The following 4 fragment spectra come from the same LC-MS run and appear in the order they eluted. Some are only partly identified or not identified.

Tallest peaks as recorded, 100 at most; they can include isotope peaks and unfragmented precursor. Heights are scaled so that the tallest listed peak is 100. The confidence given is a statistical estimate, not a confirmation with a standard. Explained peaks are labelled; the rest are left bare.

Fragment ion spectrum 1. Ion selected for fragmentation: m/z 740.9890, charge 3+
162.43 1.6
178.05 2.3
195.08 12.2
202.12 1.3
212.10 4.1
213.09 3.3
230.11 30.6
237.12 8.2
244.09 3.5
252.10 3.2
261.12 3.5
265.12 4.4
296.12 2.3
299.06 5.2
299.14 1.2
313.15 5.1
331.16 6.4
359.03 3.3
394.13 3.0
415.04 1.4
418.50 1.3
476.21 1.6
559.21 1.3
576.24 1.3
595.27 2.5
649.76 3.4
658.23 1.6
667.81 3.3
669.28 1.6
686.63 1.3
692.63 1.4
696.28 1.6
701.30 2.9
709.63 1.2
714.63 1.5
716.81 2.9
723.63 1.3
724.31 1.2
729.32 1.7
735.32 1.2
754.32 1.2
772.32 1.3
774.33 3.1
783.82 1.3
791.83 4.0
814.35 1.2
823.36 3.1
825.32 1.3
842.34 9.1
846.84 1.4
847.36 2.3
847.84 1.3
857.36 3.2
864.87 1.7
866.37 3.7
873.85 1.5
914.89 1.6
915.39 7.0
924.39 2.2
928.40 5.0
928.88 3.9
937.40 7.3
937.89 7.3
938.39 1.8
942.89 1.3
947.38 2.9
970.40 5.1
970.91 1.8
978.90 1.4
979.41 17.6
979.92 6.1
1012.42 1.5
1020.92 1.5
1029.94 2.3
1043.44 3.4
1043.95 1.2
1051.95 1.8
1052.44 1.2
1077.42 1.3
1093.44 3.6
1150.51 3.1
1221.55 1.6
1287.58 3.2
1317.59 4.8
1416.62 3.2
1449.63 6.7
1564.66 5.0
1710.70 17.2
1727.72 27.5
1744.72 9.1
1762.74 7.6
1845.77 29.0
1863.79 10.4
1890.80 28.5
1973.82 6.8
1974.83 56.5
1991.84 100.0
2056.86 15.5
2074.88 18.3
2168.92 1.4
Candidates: no peptide assigned

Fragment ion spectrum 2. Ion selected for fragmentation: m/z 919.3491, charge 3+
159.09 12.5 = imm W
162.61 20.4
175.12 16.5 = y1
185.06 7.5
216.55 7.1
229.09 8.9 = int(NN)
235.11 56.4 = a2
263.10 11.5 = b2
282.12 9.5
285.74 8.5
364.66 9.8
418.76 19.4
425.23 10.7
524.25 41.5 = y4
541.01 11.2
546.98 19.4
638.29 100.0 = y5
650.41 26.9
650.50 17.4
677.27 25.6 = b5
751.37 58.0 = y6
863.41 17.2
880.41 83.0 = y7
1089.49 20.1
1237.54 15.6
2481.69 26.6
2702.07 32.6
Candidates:
  DFNNWKDWEDDS[Phospho]DEELNSFDR 90%
Mods: phosphorylation on S12
Calculated monoisotopic mass: 2755.0348 Da
Mass error: -3.4 ppm
Intensity explained: 60%
Stretches of unproven order: D1-F2, N3-W5, K6-E14, S18-D20

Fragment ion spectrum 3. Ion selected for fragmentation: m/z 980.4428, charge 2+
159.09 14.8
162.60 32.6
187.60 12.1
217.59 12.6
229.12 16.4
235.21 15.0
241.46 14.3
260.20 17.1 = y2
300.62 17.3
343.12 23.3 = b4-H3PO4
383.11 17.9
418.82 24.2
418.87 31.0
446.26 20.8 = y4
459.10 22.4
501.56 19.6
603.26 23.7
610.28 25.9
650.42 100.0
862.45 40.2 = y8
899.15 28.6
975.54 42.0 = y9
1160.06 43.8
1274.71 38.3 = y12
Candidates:
  S[Phospho]EGSSSALDALSDTLADIK 35%
  SEGS[Phospho]SSALDALSDTLADIK 25%
  SEGSSS[Phospho]ALDALSDTLADIK 15%
  SEGSS[Phospho]SALDALSDTLADIK 10%

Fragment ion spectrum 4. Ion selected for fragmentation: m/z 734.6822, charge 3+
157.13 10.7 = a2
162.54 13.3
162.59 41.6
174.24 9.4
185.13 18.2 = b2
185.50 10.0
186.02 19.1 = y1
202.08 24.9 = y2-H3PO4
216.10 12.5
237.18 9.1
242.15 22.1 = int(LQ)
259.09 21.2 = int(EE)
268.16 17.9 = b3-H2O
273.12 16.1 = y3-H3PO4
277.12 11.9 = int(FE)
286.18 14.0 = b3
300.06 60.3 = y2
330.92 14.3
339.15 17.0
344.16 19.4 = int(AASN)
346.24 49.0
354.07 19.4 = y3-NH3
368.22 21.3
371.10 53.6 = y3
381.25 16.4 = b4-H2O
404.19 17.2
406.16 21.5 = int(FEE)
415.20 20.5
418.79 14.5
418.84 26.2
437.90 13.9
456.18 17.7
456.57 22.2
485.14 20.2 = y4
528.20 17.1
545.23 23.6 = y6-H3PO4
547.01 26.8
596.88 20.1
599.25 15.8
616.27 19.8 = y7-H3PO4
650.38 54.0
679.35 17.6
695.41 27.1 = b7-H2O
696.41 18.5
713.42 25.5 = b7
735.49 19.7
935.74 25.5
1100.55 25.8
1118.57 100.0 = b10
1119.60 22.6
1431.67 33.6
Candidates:
  LATLQSVFEELSGIAASNANS[Phospho] 99%
Mods: phosphorylation on S21
Calculated monoisotopic mass: 2201.0253 Da
Mass error: -0.2 ppm
Intensity explained: 48%
Stretches of unproven order: L1-A2, L4-V7, F8-E10, L11-S17

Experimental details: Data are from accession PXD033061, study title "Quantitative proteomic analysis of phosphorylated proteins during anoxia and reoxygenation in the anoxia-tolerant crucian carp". Taxonomy: Carassius carassius. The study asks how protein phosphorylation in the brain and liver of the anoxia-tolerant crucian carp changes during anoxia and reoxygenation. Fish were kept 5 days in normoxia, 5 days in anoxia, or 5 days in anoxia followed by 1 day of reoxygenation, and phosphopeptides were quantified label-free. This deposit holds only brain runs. Brain tissue lysed, acetone-precipitated, reduced, alkylated and trypsin-digested; phosphopeptides enriched on TiO2; nano-LC C18 50 cm, 180 min gradient; Q Exactive data-dependent top-10 HCD, label-free quantitation. Proteolysis was carried out with trypsin. The spectra were recorded on Q Exactive.